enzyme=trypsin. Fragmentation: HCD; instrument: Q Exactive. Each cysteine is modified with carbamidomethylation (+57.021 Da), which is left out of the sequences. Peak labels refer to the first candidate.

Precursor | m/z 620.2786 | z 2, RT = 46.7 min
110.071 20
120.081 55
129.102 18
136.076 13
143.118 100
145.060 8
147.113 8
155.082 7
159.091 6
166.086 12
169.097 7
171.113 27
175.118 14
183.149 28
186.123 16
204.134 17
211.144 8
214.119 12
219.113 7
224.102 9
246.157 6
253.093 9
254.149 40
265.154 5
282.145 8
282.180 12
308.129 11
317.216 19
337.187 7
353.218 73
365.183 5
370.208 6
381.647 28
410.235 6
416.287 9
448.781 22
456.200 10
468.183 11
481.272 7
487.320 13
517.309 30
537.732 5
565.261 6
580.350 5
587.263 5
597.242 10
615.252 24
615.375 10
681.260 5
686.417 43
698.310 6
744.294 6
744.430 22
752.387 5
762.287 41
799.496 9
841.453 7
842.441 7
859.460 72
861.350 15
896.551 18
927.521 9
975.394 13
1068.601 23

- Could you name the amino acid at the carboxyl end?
  F = phenylalanine.

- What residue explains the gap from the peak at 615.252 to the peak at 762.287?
  Difference 147.035, in line with methionine (M) with oxidation (residue mass 147.035).

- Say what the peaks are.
  166.09	y(1) +F
265.15	y(2) +V
253.09	b(2) +HD
468.18	b(4) +NT
615.25	b(5) +F
308.13	b(5)++
762.29	b(6) +M(+15.99)
381.65	b(6)++
861.35	b(7) +V
975.39	b(8) +N
537.73	b(9)++ +V
597.24	b(5)-H2O
110.07	imm. H
120.08	imm. F

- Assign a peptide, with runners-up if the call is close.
  1. HDNTFM(+15.99)VNVF	99%

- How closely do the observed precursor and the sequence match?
  Taking 620.2768 as the calculated m/z, the error equals +2.9 ppm.